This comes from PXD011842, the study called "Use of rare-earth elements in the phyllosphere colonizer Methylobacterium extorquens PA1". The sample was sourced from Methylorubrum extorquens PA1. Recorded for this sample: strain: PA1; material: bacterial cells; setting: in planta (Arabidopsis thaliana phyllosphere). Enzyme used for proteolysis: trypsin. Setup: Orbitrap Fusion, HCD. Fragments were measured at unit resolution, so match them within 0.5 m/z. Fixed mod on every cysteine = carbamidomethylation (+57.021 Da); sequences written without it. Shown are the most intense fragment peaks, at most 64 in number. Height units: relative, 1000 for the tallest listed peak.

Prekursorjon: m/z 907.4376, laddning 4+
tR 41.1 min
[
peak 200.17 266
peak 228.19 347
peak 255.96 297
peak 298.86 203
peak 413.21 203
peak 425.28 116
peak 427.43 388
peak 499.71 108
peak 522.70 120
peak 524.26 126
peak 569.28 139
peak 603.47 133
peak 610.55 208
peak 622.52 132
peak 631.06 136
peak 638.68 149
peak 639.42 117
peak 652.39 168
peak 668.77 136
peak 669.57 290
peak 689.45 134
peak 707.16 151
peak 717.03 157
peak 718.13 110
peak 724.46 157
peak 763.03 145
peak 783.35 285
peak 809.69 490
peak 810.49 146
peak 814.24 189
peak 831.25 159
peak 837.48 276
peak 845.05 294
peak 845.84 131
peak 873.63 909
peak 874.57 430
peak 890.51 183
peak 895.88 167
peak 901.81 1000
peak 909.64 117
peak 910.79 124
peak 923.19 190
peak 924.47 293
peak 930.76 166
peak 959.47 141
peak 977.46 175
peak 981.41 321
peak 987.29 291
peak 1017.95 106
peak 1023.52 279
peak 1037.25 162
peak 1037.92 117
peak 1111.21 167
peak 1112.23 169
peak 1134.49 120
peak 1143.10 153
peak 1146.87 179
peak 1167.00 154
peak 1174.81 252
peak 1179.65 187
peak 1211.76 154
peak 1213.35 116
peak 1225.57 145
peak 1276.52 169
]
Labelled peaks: 977.46 is y10; 610.55 is y12++ +NK; 1276.52 is y13 +G; 717.03 is y15++ +GV; 809.69 is y17++ +GQ; 845.05 is y18++ +A; 873.63 is y19++ +G; 923.19 is y20++ +V; 1037.25 is y22++ +NN; 1174.81 is y25++ +GAM[Oxidation]; 901.81 is y29+++; 930.76 is y30+++ +S; 228.19 is b2 +NL; 413.21 is b5 +AGG; 837.48 is b9; 924.47 is b10 +S; 1179.65 is b13 +PGT; 959.47 is y10-H2O; 524.26 is b6-NH3; 652.39 is b7-NH3; 200.17 is a2 or y2-H2O
Match: NLAGGQQPASPGTVGAM[Oxidation]NNVGAGQGVGNKPGSDQTSSAK as its M+1 isotope
Probability: 85%
Alternatives: something else (confidence 15%)
Modified residues: oxidation on M17
Elemental formula: C146H241N49O57S
Calculated mass: 3624.7187 Da
Intensity explained: 45%
Bonds covered: 15 of 38
Protein: Exopolysaccharide production protein YjbE (BK022_15175, A0A1S1P7Y3)
Protein positions: 55-93
Taxon: Methylorubrum extorquens
Observed mass: 3625.721 Da (M+1 peak)
Order taken from the database: N1-L2, A3-G5, Q6-A9, P11-T13, G15-M17, G23-Q24, G25-V26, N28-K29, P30-K39